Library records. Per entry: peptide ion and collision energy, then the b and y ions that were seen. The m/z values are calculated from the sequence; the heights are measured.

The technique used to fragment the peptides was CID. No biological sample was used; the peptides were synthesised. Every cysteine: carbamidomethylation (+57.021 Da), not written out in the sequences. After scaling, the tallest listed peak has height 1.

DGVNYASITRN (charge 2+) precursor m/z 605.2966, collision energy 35
173.056 (Intensität 0.010) <b2+>
272.124 (Intensität 0.230) <b3+>
289.162 (Intensität 0.210) <y2+>
295.666 (Intensität 0.010) <y5++>
386.167 (Intensität 0.130) <b4+>
390.210 (Intensität 0.600) <y3+>
469.738 (Intensität 0.100) <y8++>
503.294 (Intensität 0.390) <y4+>
519.272 (Intensität 0.040) <y9++>
539.270 (Intensität 1.000) <b10++>
547.783 (Intensität 0.160) <y10++>
549.230 (Intensität 0.540) <b5+>
590.326 (Intensität 0.790) <y5+>
620.267 (Intensität 0.190) <b6+>
661.363 (Intensität 0.910) <y6+>
707.299 (Intensität 0.120) <b7+>
820.384 (Intensität 0.130) <b8+>
824.426 (Intensität 0.380) <y7+>
921.431 (Intensität 0.130) <b9+>
938.469 (Intensität 0.450) <y8+>
1077.532 (Intensität 0.460) <b10+>

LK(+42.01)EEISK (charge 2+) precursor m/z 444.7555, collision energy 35
147.113 (Intensität 0.110) <y1+>
234.145 (Intensität 0.100) <y2+>
238.639 (Intensität 0.010) <y4++>
284.197 (Intensität 0.340) <b2+>
347.229 (Intensität 0.120) <y3+>
371.703 (Intensität 0.020) <b6++>
388.213 (Intensität 0.130) <y6++>
413.239 (Intensität 0.110) <b3+>
476.271 (Intensität 0.180) <y4+>
542.282 (Intensität 0.100) <b4+>
605.314 (Intensität 1.000) <y5+>
655.366 (Intensität 0.050) <b5+>
742.398 (Intensität 0.130) <b6+>
775.420 (Intensität 0.200) <y6+>

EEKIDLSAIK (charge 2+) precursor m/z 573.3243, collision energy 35
259.092 (Intensität 0.040) <b2+>
260.197 (Intensität 0.060) <y2+>
331.234 (Intensität 0.050) <y3+>
387.187 (Intensität 0.060) <b3+>
418.266 (Intensität 0.160) <y4+>
444.282 (Intensität 0.880) <y8++>
500.271 (Intensität 0.590) <b4+>
508.803 (Intensität 1.000) <y9++>
531.350 (Intensität 0.580) <y5+>
615.298 (Intensität 0.250) <b5+>
646.377 (Intensität 0.810) <y6+>
728.383 (Intensität 0.020) <b6+>
759.461 (Intensität 0.780) <y7+>
815.415 (Intensität 0.010) <b7+>
886.452 (Intensität 0.070) <b8+>
887.556 (Intensität 0.240) <y8+>
999.536 (Intensität 0.400) <b9+>
1016.599 (Intensität 0.060) <y9+>

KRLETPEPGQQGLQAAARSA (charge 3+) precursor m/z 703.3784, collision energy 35
285.203 (Intensität 0.010) <b2+>
333.188 (Intensität 0.060) <y3+>
363.219 (Intensität 0.020) <b6++>
394.225 (Intensität 0.020) <y8++>
398.287 (Intensität 0.020) <b3+>
404.225 (Intensität 0.140) <y4+>
427.740 (Intensität 0.080) <b7++>
475.262 (Intensität 0.240) <y5+>
476.267 (Intensität 0.080) <b8++>
486.765 (Intensität 0.060) <y10++>
504.777 (Intensität 0.030) <b9++>
527.330 (Intensität 0.110) <b4+>
546.299 (Intensität 0.420) <y6+>
550.794 (Intensität 0.050) <y11++>
568.807 (Intensität 0.160) <b10++>
579.305 (Intensität 0.040) <y12++>
627.831 (Intensität 0.840) <y13++>
628.378 (Intensität 0.760) <b5+>
632.836 (Intensität 0.410) <b11++>
661.347 (Intensität 0.090) <b12++>
674.358 (Intensität 0.690) <y7+>
692.352 (Intensität 0.050) <y14++>
717.889 (Intensität 0.280) <b13++>
725.430 (Intensität 0.030) <b6+>
740.879 (Intensität 0.170) <y15++>
781.918 (Intensität 0.380) <b14++>
787.442 (Intensität 0.120) <y8+>
791.403 (Intensität 0.130) <y16++>
817.436 (Intensität 0.270) <b15++>
844.464 (Intensität 0.560) <y9+>
852.955 (Intensität 0.210) <b16++>
854.473 (Intensität 1.000) <b7+>
855.924 (Intensität 0.390) <y17++>
888.474 (Intensität 0.130) <b17++>
912.466 (Intensität 0.020) <y18++>
966.524 (Intensität 0.050) <b18++>
972.522 (Intensität 0.210) <y10+>
990.516 (Intensität 0.110) <y19++>
1008.547 (Intensität 0.060) <b9+>
1010.040 (Intensität 0.030) <b19++>
1100.581 (Intensität 0.020) <y11+>
1136.606 (Intensität 0.080) <b10+>
1157.602 (Intensität 0.060) <y12+>
1254.655 (Intensität 0.060) <y13+>
1264.664 (Intensität 0.020) <b11+>

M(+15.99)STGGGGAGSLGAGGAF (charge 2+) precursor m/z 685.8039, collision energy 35
235.075 (Intensität 0.062) <b2+>
237.123 (Intensität 0.094) <y2+>
294.145 (Intensität 0.094) <y3+>
336.122 (Intensität 0.062) <b3+>
351.166 (Intensität 0.344) <y4+>
393.144 (Intensität 0.062) <b4+>
422.203 (Intensität 0.156) <y5+>
450.165 (Intensität 0.094) <b5+>
479.225 (Intensität 1.000) <y6+>
507.187 (Intensität 0.094) <b6+>
564.208 (Intensität 0.062) <b7+>
592.309 (Intensität 0.437) <y7+>
635.245 (Intensität 0.469) <b8+>
679.341 (Intensität 0.062) <y8+>
692.267 (Intensität 0.062) <b9+>
736.362 (Intensität 0.563) <y9+>
779.299 (Intensität 0.281) <b10+>
807.400 (Intensität 0.125) <y10+>
864.421 (Intensität 0.156) <y11+>
892.383 (Intensität 1.000) <b11+>
921.442 (Intensität 0.156) <y12+>
949.404 (Intensität 0.219) <b12+>
978.464 (Intensität 0.125) <y13+>
1020.441 (Intensität 0.812) <b13+>
1035.485 (Intensität 0.187) <y14+>
1077.463 (Intensität 0.219) <b14+>
1134.484 (Intensität 0.281) <b15+>
1205.521 (Intensität 0.375) <b16+>

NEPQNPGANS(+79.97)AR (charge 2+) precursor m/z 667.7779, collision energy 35
244.093 (Intensität 0.020) <b2+>
246.156 (Intensität 0.020) <y2+>
341.146 (Intensität 0.020) <b3+>
469.204 (Intensität 0.020) <b4+>
497.709 (Intensität 0.200) <y9++>
527.197 (Intensität 0.060) <y4+>
546.235 (Intensität 1.000) <y10++>
583.247 (Intensität 0.140) <b5+>
598.234 (Intensität 0.020) <y5+>
610.756 (Intensität 0.120) <y11++>
655.256 (Intensität 0.070) <y6+>
680.300 (Intensität 0.010) <b6+>
737.321 (Intensität 0.010) <b7+>
752.309 (Intensität 0.330) <y7+>
866.352 (Intensität 0.040) <y8+>
1091.463 (Intensität 0.090) <y10+>
1160.437 (Intensität 0.020) <b11+>

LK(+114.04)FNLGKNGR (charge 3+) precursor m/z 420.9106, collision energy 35
175.119 (Intensität 0.030) <y1+>
232.140 (Intensität 0.020) <y2+>
237.643 (Intensität 0.020) <y4++>
266.154 (Intensität 0.070) <y5++>
322.696 (Intensität 0.070) <y6++>
346.183 (Intensität 0.190) <y3+>
356.229 (Intensität 0.090) <b2+>
365.716 (Intensität 0.010) <b5++>
379.717 (Intensität 0.050) <y7++>
453.251 (Intensität 1.000) <y8++>
458.274 (Intensität 0.020) <b7++>
474.278 (Intensität 0.070) <y4+>
503.298 (Intensität 0.020) <b3+>
515.296 (Intensität 0.020) <b8++>
531.300 (Intensität 0.170) <y5+>
543.806 (Intensität 0.020) <b9++>
574.320 (Intensität 0.840) <y9++>
617.341 (Intensität 0.050) <b4+>
644.384 (Intensität 0.030) <y6+>
730.425 (Intensität 0.030) <b5+>
787.446 (Intensität 0.030) <b6+>

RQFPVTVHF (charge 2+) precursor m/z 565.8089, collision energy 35
285.167 (Intensität 0.150) <b2+>
303.145 (Intensität 0.410) <y2+>
365.206 (Intensität 0.010) <b6++>
402.214 (Intensität 0.050) <y3+>
414.740 (Intensität 0.020) <b7++>
432.235 (Intensität 0.060) <b3+>
483.269 (Intensität 0.850) <b8++>
503.261 (Intensität 0.040) <y4+>
529.288 (Intensität 0.020) <b4+>
628.357 (Intensität 0.070) <b5+>
699.382 (Intensität 0.050) <y6+>
729.404 (Intensität 0.110) <b6+>
828.473 (Intensität 1.000) <b7+>
965.532 (Intensität 0.020) <b8+>

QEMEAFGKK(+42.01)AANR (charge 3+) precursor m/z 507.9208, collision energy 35
175.119 (Intensität 0.020) <y1+>
216.122 (Intensität 0.010) <y4++>
258.108 (Intensität 0.060) <b2+>
289.162 (Intensität 0.050) <y2+>
301.174 (Intensität 0.110) <y5++>
360.199 (Intensität 0.320) <y3+>
365.222 (Intensität 0.090) <y6++>
389.149 (Intensität 0.010) <b3+>
393.733 (Intensität 1.000) <y7++>
431.236 (Intensität 0.360) <y4+>
467.267 (Intensität 0.970) <y8++>
518.192 (Intensität 0.010) <b4+>
546.263 (Intensität 0.040) <b9++>
567.307 (Intensität 0.470) <y10++>
581.782 (Intensität 0.010) <b10++>
601.342 (Intensität 0.210) <y5+>
617.300 (Intensität 0.010) <b11++>
632.827 (Intensität 0.670) <y11++>
674.322 (Intensität 0.010) <b12++>
697.348 (Intensität 0.080) <y12++>
786.458 (Intensität 0.020) <y7+>
921.413 (Intensität 0.120) <b8+>

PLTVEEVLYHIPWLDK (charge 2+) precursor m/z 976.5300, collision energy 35
312.192 (Intensität 0.030) <b3+>
375.224 (Intensität 0.060) <y3+>
411.260 (Intensität 0.020) <b4+>
540.303 (Intensität 0.090) <b5+>
561.303 (Intensität 0.050) <y4+>
591.314 (Intensität 0.010) <b10++>
642.361 (Intensität 0.010) <y10++>
647.856 (Intensität 0.010) <b11++>
658.356 (Intensität 0.880) <y5+>
669.345 (Intensität 0.100) <b6+>
768.414 (Intensität 0.160) <b7+>
771.440 (Intensität 0.270) <y6+>
789.422 (Intensität 0.040) <b13++>
820.938 (Intensität 0.050) <y13++>
845.964 (Intensität 0.060) <b14++>
871.462 (Intensität 0.200) <y14++>
881.498 (Intensität 0.160) <b8+>
903.477 (Intensität 0.140) <b15++>
908.499 (Intensität 0.310) <y7+>
928.004 (Intensität 0.030) <y15++>
1044.561 (Intensität 0.090) <b9+>
1071.562 (Intensität 0.470) <y8+>
1181.620 (Intensität 0.430) <b10+>
1184.646 (Intensität 0.350) <y9+>
1283.715 (Intensität 0.160) <y10+>
1294.704 (Intensität 1.000) <b11+>
1391.757 (Intensität 0.030) <b12+>
1412.757 (Intensität 0.150) <y11+>
1541.800 (Intensität 0.110) <y12+>
1577.836 (Intensität 0.060) <b13+>
1640.868 (Intensität 0.030) <y13+>
1690.920 (Intensität 0.090) <b14+>
1741.916 (Intensität 0.030) <y14+>
1805.947 (Intensität 0.040) <b15+>